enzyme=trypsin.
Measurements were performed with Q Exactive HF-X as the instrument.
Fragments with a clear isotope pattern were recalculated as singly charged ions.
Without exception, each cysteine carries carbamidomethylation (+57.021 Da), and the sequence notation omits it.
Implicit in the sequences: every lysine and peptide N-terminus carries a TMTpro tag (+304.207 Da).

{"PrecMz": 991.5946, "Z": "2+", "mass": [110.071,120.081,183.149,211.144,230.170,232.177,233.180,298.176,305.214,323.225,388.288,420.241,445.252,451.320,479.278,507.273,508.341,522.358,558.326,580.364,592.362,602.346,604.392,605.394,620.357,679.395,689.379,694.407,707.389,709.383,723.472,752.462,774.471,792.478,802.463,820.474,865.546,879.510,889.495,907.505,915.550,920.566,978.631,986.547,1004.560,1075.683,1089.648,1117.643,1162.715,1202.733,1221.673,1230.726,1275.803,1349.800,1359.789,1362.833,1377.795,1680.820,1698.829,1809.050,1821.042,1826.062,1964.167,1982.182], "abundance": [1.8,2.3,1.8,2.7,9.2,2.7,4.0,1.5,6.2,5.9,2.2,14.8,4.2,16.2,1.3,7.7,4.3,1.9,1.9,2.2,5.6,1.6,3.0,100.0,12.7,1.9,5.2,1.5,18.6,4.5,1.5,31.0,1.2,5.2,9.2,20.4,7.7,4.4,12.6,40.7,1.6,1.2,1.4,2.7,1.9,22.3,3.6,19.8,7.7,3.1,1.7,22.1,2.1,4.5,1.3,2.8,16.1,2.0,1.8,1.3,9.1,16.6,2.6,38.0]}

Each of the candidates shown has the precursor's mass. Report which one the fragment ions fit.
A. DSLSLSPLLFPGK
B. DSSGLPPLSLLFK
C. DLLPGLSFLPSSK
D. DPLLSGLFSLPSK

A, i.e. DSLSLSPLLFPGK. Count the b and y ions that match: 20 for A, 3 for B, 3 for C and 3 for D.

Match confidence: 99%
Fragment annotation:
y(1)	451.32
y(2)	508.34
y(3)	605.39
y(4)	752.46
y(5)	865.55
y(6)	978.63
y(7)	1075.68
y(8)	1162.72
y(9)	1275.80
y(10)	1362.83
b(1)	420.24
b(2)	507.27
b(3)	620.36
b(4)	707.39
b(5)	820.47
b(6)	907.51
b(7)	1004.56
b(8)	1117.64
b(9)	1230.73
b(10)	1377.80
b(3)-H2O	602.35
b(4)-H2O	689.38
b(5)-H2O	802.46
b(6)-H2O	889.50
b(7)-H2O	986.55
b(10)-H2O	1359.79
a(2)	479.28
a(3)	592.36
a(4)	679.40
a(5)	792.48
a(6)	879.51
a(8)	1089.65
a(9)	1202.73
a(10)	1349.80
precursor	1982.18
int(PL-CO)	183.15
int(PL)	211.14
int(LSP)	298.18
immonium F	120.08
intact tag	305.21